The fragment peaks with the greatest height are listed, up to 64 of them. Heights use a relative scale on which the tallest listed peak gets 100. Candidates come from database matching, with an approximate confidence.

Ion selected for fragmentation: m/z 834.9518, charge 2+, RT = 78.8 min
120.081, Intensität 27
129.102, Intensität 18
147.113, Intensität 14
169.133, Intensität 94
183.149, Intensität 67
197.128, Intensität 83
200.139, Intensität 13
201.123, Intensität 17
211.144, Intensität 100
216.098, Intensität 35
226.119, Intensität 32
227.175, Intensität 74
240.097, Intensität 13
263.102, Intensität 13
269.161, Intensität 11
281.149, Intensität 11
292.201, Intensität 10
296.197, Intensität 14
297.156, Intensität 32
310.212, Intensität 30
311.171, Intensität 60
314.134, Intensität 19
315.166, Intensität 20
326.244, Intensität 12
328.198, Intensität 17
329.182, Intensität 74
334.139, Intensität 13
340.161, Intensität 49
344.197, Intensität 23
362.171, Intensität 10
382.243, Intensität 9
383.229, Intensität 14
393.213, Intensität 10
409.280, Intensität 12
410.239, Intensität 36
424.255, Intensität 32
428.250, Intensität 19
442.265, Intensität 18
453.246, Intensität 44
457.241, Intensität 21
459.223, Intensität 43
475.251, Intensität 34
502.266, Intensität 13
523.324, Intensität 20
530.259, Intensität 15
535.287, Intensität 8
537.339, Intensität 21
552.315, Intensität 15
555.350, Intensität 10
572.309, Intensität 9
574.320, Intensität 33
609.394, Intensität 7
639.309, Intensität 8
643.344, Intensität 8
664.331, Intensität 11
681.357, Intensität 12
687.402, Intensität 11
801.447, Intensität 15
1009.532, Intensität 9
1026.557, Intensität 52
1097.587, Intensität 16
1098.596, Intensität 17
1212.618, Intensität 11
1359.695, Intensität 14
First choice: LPVFDAPQNLVEQAK
Chance of being right: 0.99
PTMs: none; Monoisotopic mass: 1667.8883 Da; Mass error: +0.5 ppm; Share of listed intensity explained: 55%; Protein match: Pyruvate decarboxylase isozyme 1 (PDC1, P06169); Species: Saccharomyces cerevisiae; Neutral mass: 1667.889 Da; Termini: one end was not made by the enzyme; Residues whose order the peaks leave open: L1-P2, P7-Q8, E12-A14
Ion assignments: 147.11 is y1 +K; 475.25 is y4 +EQA; 574.32 is y5 +V; 687.40 is y6 +L; 801.45 is y7 +N; 1026.56 is y9 +PQ; 1097.59 is y10 +A; 1212.62 is y11 +D; 1359.70 is y12 +F; 211.14 is b2 +LP; 310.21 is b3 +V; 572.31 is b5 +FD; 643.34 is b6 +A; 129.10 is y1-H2O; 200.14 is y2-H2O; 201.12 is y2-NH3; 328.20 is y3-H2O; 329.18 is y3-NH3; 457.24 is y4-H2O; 1009.53 is y9-NH3; 292.20 is b3-H2O; 183.15 is a2; 297.16 is internal APQ; 334.14 is internal FDA; 340.16 is internal PQN; 344.20 is internal PVF; 362.17 is internal VFD; 453.25 is internal PQNL; 459.22 is internal PVFD; 530.26 is internal PVFDA; 552.32 is internal PQNLV; 681.36 is internal PQNLVE; 120.08 is immonium F; 1098.60 is y10 iso1

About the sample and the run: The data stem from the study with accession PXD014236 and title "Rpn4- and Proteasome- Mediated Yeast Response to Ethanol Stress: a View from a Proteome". The analysed material came from Saccharomyces cerevisiae. The sample: medium: YPD. Cleavage enzyme: trypsin. The instrument in this experiment was Q Exactive HF.